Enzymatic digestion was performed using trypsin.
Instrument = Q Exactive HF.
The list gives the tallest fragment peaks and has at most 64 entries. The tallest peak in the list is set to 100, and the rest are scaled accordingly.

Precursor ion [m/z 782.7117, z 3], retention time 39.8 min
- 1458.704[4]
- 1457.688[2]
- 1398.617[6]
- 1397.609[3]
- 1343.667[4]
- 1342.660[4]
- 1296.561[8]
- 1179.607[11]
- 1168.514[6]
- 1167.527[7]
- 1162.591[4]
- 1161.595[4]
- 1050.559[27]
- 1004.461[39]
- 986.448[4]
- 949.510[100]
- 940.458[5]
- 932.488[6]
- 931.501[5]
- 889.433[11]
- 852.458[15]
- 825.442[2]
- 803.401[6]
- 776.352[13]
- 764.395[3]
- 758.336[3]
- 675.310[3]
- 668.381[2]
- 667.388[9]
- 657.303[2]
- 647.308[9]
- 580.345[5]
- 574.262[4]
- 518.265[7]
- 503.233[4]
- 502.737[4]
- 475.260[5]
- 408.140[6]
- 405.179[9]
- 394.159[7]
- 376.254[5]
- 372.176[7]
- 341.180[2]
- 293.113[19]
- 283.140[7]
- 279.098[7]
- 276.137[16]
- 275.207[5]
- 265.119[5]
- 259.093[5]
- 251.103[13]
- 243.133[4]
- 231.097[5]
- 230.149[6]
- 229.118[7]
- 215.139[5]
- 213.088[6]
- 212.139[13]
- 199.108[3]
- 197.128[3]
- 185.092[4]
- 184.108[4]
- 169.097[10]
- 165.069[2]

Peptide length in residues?
20 residues in total.

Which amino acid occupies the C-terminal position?
Lysine [K].

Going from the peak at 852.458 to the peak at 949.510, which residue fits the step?
It works out to 97.052, which fits proline (P) (residue mass 97.053).

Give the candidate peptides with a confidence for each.
M(ox)KELEELDYETPANSGFTKK 0.99

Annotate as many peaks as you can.
int(PA) = 169.097, int(TP) = 199.108, b2-CH4SO = 212.139, int(ET-H2O) = 213.088, int(EL-CO) = 215.139, int(LD) = 229.118, int(TK) = 230.149, int(ET) = 231.097, int(EL) = 243.133, int(DY-CO) = 251.103, int(EE) = 259.093, int(YE-CO) = 265.119, y2 = 275.207, b2 = 276.137, int(DY) = 279.098, int(PAN) = 283.140, int(YE) = 293.113, b3-CH4SO = 341.180, int(ELE) = 372.176, y3 = 376.254, int(YET) = 394.159, b3 = 405.179, int(DYE) = 408.140, y9^2+ = 475.260, b8^2+ = 502.737, b4 = 518.265, int(PANSGF) = 574.262, y5 = 580.345, b5 = 647.308, y6 = 667.388, b6-H2O = 758.336, y7-NH3 = 764.395, b6 = 776.352, y8 = 852.458, b7 = 889.433, y9-H2O = 931.501, y9-NH3 = 932.488, b8-CH4SO = 940.458, y9 = 949.510, b8-H2O = 986.448, b8 = 1004.461, y10 = 1050.559, y11-H2O = 1161.595, y11-NH3 = 1162.591, b9 = 1167.527, y11 = 1179.607, b10 = 1296.561, y12 = 1342.660, y12 isotope = 1343.667, b11 = 1397.609, y13 = 1457.688

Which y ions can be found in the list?
y2, y3, y5, y6, y8, y9, y10, y11, y12 and y13.

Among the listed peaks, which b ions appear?
b2, b3, b4, b5, b6, b7, b8, b9, b10 and b11.

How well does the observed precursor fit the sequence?
Calculation gives m/z 782.7105, hence an error of +1.5 ppm.

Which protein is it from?
30S ribosomal protein S2 (rpsB, A0ACD4B1K3, Microbacterium maritypicum), residues 114 to 133.